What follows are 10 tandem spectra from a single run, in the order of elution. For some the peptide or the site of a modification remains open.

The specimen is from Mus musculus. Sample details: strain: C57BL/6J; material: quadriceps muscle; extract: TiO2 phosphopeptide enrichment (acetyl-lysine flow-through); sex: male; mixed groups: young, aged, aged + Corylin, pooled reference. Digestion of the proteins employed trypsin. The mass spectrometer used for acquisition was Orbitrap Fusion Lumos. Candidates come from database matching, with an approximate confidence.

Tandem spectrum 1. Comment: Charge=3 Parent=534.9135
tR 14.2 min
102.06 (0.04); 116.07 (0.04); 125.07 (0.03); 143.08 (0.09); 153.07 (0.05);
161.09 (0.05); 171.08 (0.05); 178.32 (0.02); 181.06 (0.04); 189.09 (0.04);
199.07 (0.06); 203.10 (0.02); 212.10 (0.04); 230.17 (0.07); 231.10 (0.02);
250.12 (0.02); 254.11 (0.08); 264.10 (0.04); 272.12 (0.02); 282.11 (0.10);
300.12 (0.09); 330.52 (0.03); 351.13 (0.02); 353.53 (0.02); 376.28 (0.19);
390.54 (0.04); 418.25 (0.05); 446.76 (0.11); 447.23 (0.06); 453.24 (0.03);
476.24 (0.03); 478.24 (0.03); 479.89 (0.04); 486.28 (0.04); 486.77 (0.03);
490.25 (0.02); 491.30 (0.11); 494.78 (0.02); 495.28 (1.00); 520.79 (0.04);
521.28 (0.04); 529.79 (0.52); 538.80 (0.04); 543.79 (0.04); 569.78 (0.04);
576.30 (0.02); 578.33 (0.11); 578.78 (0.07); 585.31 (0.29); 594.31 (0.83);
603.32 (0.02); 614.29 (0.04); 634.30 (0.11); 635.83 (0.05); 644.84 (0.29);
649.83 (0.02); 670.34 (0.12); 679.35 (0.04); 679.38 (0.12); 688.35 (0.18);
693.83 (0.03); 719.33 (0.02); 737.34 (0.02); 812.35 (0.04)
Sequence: [Acetyl]-SSTES[Phospho]PGRTSDK[TMT6plex]
Conf.: very strong
Alternatives: none found
Modified residues: acetylation on the N-terminus, phosphorylation on S5 and a TMT 6/10/11-plex tag on K12; Explained intensity: 70%; Backbone bonds with an ion: 10 of 11; Order taken from the database: T3-E4
Peaks accounted for: 376.28 = y1, 491.30 = y2, 578.33 = y3, 679.38 = y4, 418.25 = y5 2+, 446.76 = y6 2+, 495.28 = y7 2+, 578.78 = y8 2+, 693.83 = y10 2+, 737.34 = y11 2+, 486.28 = y7-H2O 2+, 486.77 = y7-NH3 2+, 529.79 = y8-H3PO4 2+, 569.78 = y8-H2O 2+, 594.31 = y9-H3PO4 2+, 634.30 = y9-H2O 2+, 644.84 = y10-H3PO4 2+, 688.35 = y11-H3PO4 2+, 199.07 = b2-H2O, 300.12 = b3-H2O, 102.06 = a1, 189.09 = a2, 203.10 = TE-CO internal, 231.10 = TE internal, 614.29 = PGRTSD internal, 230.17 = whole tag

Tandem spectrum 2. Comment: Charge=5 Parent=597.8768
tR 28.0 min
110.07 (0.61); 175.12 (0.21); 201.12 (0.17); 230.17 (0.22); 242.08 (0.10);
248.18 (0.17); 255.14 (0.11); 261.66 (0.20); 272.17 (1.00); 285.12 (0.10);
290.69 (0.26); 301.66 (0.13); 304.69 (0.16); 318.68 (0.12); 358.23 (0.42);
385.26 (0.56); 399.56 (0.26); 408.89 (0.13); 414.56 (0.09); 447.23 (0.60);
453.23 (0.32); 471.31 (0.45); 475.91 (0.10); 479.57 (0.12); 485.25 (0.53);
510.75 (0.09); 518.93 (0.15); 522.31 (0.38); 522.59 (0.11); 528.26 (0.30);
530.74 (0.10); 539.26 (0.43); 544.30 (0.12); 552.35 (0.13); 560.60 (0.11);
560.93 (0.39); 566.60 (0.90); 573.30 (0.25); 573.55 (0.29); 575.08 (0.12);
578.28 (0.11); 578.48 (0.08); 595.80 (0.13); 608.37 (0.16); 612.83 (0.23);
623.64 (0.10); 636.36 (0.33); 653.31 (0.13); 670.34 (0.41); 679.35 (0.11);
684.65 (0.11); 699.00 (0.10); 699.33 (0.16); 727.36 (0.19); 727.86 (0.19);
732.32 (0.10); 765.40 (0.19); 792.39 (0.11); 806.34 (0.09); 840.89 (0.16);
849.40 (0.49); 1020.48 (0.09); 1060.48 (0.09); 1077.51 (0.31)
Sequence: [TMT6plex]-QLHGHREHDNEDLGDS[Phospho]AENHLPR
Conf.: very strong
Alternatives: none found
Modified residues: a TMT 6/10/11-plex tag on the N-terminus and phosphorylation on S16; Explained intensity: 73%; Backbone bonds with an ion: 15 of 22; Order taken from the database: G4-E7, L13-A17
Peaks accounted for: 175.12 = y1, 272.17 = y2, 385.26 = y3, 522.31 = y4, 261.66 = y4 2+, 636.36 = y5, 318.68 = y5 2+, 765.40 = y6, 358.23 = b1, 471.31 = b2, 608.37 = b3, 304.69 = b3 2+, 544.30 = b7 2+, 612.83 = b8 2+, 408.89 = b8 3+, 670.34 = b9 2+, 447.23 = b9 3+, 727.36 = b10 2+, 485.25 = b10 3+, 528.26 = b11 3+, 849.40 = b12 2+, 566.60 = b12 3+, 255.14 = y2-NH3, 453.23 = y8-H3PO4 2+, 1020.48 = y9-H3PO4, 510.75 = y9-H3PO4 2+, 1077.51 = y10-H3PO4, 539.26 = y10-H3PO4 2+, 595.80 = y11-H3PO4 2+, 653.31 = y12-H3PO4 2+, 840.89 = b12-NH3 2+, 578.28 = p-H3PO4 5+, 110.07 = immonium H, 230.17 = whole tag, 578.48 = p-H3PO4 5+ iso1, 727.86 = b10 2+ iso1

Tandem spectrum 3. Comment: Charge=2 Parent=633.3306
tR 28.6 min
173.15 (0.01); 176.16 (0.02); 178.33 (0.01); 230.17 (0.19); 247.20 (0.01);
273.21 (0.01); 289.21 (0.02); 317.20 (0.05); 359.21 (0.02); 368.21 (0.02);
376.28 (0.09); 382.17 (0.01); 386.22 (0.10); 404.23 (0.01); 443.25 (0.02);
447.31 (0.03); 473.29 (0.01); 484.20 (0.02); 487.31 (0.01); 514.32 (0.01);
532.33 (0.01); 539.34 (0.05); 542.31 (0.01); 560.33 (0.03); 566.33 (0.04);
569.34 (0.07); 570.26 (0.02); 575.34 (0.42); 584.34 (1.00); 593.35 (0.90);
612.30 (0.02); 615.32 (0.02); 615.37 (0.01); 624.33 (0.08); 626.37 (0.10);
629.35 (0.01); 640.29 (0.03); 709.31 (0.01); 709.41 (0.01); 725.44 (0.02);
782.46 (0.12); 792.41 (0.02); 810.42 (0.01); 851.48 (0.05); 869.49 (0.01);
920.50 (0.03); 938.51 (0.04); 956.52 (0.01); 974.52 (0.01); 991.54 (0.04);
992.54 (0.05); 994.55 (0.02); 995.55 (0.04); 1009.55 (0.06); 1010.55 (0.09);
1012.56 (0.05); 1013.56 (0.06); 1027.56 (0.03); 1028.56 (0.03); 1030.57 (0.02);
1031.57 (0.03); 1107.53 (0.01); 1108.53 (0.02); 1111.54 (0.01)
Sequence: [TMT6plex]-SS[Phospho]GVSYK[TMT6plex]
Conf.: strong
Alternatives: [TMT6plex]-S[Phospho]SGVSYK[TMT6plex] [very weak]
These differ only in where the modification sits.
Modified residues: a TMT 6/10/11-plex tag on the N-terminus, phosphorylation on S2 and a TMT 6/10/11-plex tag on K7; Explained intensity: 46%; Backbone bonds with an ion: 6 of 6; Order taken from the database: none
Peaks accounted for (top candidate): 376.28 = y1, 539.34 = y2, 626.37 = y3, 725.44 = y4, 782.46 = y5, 317.20 = b1, 484.20 = b2, 640.29 = b4, 851.48 = y6-H3PO4, 386.22 = b2-H3PO4, 443.25 = b3-H3PO4, 542.31 = b4-H3PO4, 629.35 = b5-H3PO4, 709.31 = b5-H2O, 792.41 = b6-H3PO4, 289.21 = a1, 612.30 = a4, 584.34 = p-H3PO4 2+, 624.33 = p-H2O 2+, 230.17 = whole tag

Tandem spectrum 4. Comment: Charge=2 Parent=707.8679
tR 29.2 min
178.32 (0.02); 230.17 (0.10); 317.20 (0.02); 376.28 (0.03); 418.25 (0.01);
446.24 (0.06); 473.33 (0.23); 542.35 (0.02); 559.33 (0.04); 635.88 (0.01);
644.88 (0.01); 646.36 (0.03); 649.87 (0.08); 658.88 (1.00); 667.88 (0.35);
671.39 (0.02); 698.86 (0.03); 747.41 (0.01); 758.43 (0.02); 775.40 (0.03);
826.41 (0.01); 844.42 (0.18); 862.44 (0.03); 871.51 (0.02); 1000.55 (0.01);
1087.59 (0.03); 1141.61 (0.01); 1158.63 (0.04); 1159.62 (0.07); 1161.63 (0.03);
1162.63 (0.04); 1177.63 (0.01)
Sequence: [TMT6plex]-SEIST[Phospho]DPK[TMT6plex]
Conf.: very strong
Alternatives: none found
Modified residues: a TMT 6/10/11-plex tag on the N-terminus, phosphorylation on T5 and a TMT 6/10/11-plex tag on K8; Explained intensity: 69%; Backbone bonds with an ion: 6 of 7; Order taken from the database: T5-D6
Peaks accounted for: 376.28 = y1, 473.33 = y2, 317.20 = b1, 446.24 = b2, 559.33 = b3, 646.36 = b4, 671.39 = y4-H3PO4, 758.43 = y5-H3PO4, 871.51 = y6-H3PO4, 1000.55 = y7-H3PO4, 844.42 = b6-H3PO4, 418.25 = a2, 658.88 = p-H3PO4 2+, 698.86 = p-H2O 2+, 230.17 = whole tag

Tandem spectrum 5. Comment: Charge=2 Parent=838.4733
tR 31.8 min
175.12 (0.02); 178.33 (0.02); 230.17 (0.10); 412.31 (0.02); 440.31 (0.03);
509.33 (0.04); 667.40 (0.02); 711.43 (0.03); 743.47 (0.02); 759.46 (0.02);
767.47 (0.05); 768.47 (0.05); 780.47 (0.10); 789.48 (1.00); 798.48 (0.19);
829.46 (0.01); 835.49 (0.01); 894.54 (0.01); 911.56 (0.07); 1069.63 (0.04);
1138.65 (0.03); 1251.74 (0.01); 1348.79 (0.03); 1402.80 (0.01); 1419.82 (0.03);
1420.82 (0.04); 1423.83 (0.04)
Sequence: [TMT6plex]-PLS[Phospho]GTPAPNK[TMT6plex]R
Conf.: very strong
Alternatives: none found
Modified residues: a TMT 6/10/11-plex tag on the N-terminus, phosphorylation on S3 and a TMT 6/10/11-plex tag on K10; Explained intensity: 70%; Backbone bonds with an ion: 5 of 10; Order taken from the database: P1-L2, G4-T5, P6-A7, P8-K10
Peaks accounted for: 175.12 = y1, 743.47 = y4, 911.56 = y6, 1069.63 = y8, 440.31 = b2, 894.54 = y6-NH3, 1138.65 = y9-H3PO4, 1251.74 = y10-H3PO4, 509.33 = b3-H3PO4, 667.40 = b5-H3PO4, 835.49 = b7-H3PO4, 412.31 = a2, 789.48 = p-H3PO4 2+, 829.46 = p-H2O 2+, 230.17 = whole tag

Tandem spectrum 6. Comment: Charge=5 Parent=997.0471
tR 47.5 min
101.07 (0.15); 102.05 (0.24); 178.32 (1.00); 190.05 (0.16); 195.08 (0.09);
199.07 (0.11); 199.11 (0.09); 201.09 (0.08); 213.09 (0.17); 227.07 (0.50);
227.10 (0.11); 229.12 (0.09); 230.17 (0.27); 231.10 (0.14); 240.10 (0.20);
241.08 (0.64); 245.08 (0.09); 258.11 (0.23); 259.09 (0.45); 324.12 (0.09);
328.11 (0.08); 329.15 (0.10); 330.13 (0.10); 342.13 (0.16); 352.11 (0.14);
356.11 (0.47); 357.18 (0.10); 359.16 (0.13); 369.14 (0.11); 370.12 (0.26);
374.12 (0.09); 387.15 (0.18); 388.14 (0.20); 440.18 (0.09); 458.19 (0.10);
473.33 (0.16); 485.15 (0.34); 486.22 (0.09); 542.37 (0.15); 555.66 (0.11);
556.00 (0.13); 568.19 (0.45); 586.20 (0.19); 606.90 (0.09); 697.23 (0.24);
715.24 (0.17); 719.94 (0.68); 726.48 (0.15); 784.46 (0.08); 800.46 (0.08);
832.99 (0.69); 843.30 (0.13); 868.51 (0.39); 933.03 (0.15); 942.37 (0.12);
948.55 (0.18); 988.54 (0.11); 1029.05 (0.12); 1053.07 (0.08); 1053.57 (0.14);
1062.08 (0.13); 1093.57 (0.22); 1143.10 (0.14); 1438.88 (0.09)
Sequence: [TMT6plex]-M[Oxidation]S[Phospho]DEETEQVEEQYEEEEEAQEEEEVQEEEK[TMT6plex]PRPK[TMT6plex]
Conf.: weak
Alternatives: [TMT6plex]-M[Oxidation]SDEET[Phospho]EQVEEQYEEEEEAQEEEEVQEEEK[TMT6plex]PRPK[TMT6plex] [very weak]; [TMT6plex]-M[Oxidation]SDEETEQVEEQY[Phospho]EEEEEAQEEEEVQEEEK[TMT6plex]PRPK[TMT6plex] [very weak]
These differ only in where the modification sits.
Peaks accounted for (top candidate): 473.33 = y2, 726.48 = y4, 542.37 = y5 2+, 606.90 = y6 2+, 101.07 = immonium Q, 102.05 = immonium E, 230.17 = whole tag

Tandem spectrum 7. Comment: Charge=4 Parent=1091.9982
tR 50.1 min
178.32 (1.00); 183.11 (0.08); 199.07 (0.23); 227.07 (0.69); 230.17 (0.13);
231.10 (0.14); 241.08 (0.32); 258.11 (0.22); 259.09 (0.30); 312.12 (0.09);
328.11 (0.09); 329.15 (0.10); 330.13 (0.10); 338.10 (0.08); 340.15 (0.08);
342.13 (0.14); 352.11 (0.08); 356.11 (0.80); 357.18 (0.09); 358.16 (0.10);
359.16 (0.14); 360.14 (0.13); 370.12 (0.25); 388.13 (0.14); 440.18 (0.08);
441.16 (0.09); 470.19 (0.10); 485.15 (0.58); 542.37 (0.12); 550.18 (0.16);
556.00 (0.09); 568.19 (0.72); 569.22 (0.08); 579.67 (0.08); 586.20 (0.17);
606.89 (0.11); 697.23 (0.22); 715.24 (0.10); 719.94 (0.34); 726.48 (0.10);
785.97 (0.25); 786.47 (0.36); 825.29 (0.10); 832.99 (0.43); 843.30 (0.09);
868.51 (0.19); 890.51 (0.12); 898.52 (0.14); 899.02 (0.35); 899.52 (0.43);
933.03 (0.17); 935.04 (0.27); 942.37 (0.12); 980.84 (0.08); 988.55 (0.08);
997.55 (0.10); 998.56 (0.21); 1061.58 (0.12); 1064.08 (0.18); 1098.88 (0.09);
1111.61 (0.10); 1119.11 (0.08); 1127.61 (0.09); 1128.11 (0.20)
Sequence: [Acetyl]-MS[Phospho]DEETEQVEEEAQEEEVQEEAPEPEEK[TMT6plex]PRPK[TMT6plex]
Conf.: weak
Alternatives: [Acetyl]-MSDEET[Phospho]EQVEEEAQEEEVQEEAPEPEEK[TMT6plex]PRPK[TMT6plex] [very weak]
These differ only in where the modification sits.
Peaks accounted for (top candidate): 726.48 = y4, 542.37 = y5 2+, 606.89 = y6 2+, 719.94 = y8 2+, 832.99 = y10 2+, 868.51 = y11 2+, 933.03 = y12 2+, 997.55 = y13 2+, 1061.58 = y14 2+, 988.55 = y13-H2O 2+, 230.17 = whole tag

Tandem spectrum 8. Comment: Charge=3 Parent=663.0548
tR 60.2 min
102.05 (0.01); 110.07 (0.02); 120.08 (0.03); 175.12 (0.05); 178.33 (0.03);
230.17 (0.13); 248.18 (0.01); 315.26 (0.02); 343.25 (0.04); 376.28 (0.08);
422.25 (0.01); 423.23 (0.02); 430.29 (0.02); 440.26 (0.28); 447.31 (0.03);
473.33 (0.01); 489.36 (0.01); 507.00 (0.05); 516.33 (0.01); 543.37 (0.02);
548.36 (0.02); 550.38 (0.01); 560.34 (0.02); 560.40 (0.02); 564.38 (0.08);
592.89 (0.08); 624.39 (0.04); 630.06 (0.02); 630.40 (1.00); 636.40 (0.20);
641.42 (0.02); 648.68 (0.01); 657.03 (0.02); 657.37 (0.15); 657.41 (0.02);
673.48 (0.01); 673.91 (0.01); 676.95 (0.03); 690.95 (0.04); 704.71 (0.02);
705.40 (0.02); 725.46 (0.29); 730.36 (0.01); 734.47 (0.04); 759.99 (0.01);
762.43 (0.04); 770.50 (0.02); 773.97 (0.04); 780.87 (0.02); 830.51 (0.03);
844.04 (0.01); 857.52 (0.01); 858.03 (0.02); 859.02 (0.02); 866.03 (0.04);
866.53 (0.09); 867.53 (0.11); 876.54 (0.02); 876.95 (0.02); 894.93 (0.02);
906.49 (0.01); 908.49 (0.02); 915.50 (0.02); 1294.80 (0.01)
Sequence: [TMT6plex]-LSLNLK[TMT6plex]GPVS[Phospho]PPAR
Conf.: very strong
Alternatives: none found
Modified residues: a TMT 6/10/11-plex tag on the N-terminus, a TMT 6/10/11-plex tag on K6 and phosphorylation on S10; Explained intensity: 63%; Backbone bonds with an ion: 11 of 13; Order taken from the database: P11-A13
Peaks accounted for: 175.12 = y1, 440.26 = y4, 343.25 = b1, 430.29 = b2, 543.37 = b3, 657.41 = b4, 770.50 = b5, 564.38 = b6 2+, 592.89 = b7 2+, 641.42 = b8 2+, 690.95 = b9 2+, 422.25 = y4-H2O, 423.23 = y4-NH3, 705.40 = y7-H3PO4, 762.43 = y8-H3PO4, 560.34 = y9-H3PO4 2+, 673.91 = y11-H3PO4 2+, 773.97 = y13-H3PO4 2+, 725.46 = b10-H3PO4 2+, 858.03 = b13-H3PO4 2+, 315.26 = a1, 630.40 = p-H3PO4 3+, 230.17 = whole tag

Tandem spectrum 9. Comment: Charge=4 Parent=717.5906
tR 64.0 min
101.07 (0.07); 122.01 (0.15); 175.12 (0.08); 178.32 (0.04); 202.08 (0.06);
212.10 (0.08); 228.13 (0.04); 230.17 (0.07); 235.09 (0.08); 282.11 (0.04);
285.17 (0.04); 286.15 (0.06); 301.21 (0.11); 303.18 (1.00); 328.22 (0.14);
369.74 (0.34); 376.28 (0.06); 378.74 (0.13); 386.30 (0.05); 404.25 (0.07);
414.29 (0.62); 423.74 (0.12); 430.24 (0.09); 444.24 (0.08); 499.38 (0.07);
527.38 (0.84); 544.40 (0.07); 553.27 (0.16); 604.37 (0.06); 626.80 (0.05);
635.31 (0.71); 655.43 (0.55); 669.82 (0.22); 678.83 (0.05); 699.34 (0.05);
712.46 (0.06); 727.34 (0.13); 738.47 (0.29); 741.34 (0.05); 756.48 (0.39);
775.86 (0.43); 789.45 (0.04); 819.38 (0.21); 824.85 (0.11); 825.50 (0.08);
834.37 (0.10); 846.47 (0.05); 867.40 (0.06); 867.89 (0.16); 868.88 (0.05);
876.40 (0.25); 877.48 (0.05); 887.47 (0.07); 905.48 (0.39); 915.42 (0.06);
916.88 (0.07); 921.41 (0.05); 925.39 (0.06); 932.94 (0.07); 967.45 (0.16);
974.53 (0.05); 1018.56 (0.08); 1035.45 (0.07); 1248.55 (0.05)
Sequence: [TMT6plex]-ALIQTC[Methylthio]LNSPDS[Phospho]PPRSDPTTDQR
Conf.: very strong
Alternatives: none found
Modified residues: a TMT 6/10/11-plex tag on the N-terminus, methylthio (MMTS) blocking on C6 and phosphorylation on S12; Explained intensity: 74%; Backbone bonds with an ion: 11 of 22; Order taken from the database: N8-S9, P10-S12, P13-D21
Peaks accounted for: 175.12 = y1, 303.18 = y2, 635.31 = y11 2+, 824.85 = y14 2+, 925.39 = y16 2+, 301.21 = b1, 414.29 = b2, 527.38 = b3, 655.43 = b4, 756.48 = b5, 905.48 = b6, 1018.56 = b7, 285.17 = y2-H2O, 286.15 = y2-NH3, 699.34 = y6-H2O, 626.80 = y11-NH3 2+, 669.82 = y12-H3PO4 2+, 727.34 = y13-H3PO4 2+, 775.86 = y14-H3PO4 2+, 819.38 = y15-H3PO4 2+, 876.40 = y16-H3PO4 2+, 916.88 = y16-NH3 2+, 932.94 = y17-H3PO4 2+, 738.47 = b5-H2O, 887.47 = b6-H2O, 386.30 = a2, 499.38 = a3, 877.48 = a6, 202.08 = NS internal, 228.13 = LN internal, 553.27 = PPRSD internal, 101.07 = immonium Q, 230.17 = whole tag

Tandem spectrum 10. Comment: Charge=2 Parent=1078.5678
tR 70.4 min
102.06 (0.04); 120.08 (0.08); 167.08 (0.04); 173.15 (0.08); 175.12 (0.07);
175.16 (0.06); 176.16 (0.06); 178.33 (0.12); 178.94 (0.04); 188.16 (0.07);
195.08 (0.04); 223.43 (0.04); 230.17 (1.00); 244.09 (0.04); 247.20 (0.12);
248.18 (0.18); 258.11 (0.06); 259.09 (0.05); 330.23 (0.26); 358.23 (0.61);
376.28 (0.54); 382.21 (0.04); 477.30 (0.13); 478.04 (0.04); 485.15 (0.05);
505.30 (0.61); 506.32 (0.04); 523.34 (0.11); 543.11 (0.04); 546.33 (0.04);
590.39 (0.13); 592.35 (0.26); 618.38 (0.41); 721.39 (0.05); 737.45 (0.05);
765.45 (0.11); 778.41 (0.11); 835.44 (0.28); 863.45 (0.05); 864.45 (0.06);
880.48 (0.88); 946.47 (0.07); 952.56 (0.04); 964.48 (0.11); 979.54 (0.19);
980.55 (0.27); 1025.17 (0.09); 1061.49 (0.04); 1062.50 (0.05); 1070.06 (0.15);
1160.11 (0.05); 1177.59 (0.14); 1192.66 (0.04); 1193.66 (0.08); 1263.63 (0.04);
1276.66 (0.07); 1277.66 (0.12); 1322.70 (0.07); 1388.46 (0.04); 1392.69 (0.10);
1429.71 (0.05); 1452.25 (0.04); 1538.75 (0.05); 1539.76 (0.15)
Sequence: [TMT6plex]-QFIFDVVNEGGESEK[TMT6plex]
Conf.: very strong
Alternatives: none found
Modified residues: a TMT 6/10/11-plex tag on the N-terminus and a TMT 6/10/11-plex tag on K15; Explained intensity: 71%; Backbone bonds with an ion: 12 of 14; Order taken from the database: V7-N8, S13-E14
Peaks accounted for: 376.28 = y1, 592.35 = y3, 721.39 = y4, 778.41 = y5, 835.44 = y6, 964.48 = y7, 1177.59 = y9, 1276.66 = y10, 1538.75 = y12, 358.23 = b1, 505.30 = b2, 618.38 = b3, 765.45 = b4, 880.48 = b5, 979.54 = b6, 1192.66 = b8, 946.47 = y7-H2O, 1061.49 = y8-NH3, 863.45 = b5-NH3, 330.23 = a1, 477.30 = a2, 590.39 = a3, 737.45 = a4, 244.09 = NE internal, 102.06 = immonium E, 120.08 = immonium F, 230.17 = whole tag, 864.45 = b5-NH3 iso1, 1062.50 = y8-NH3 iso1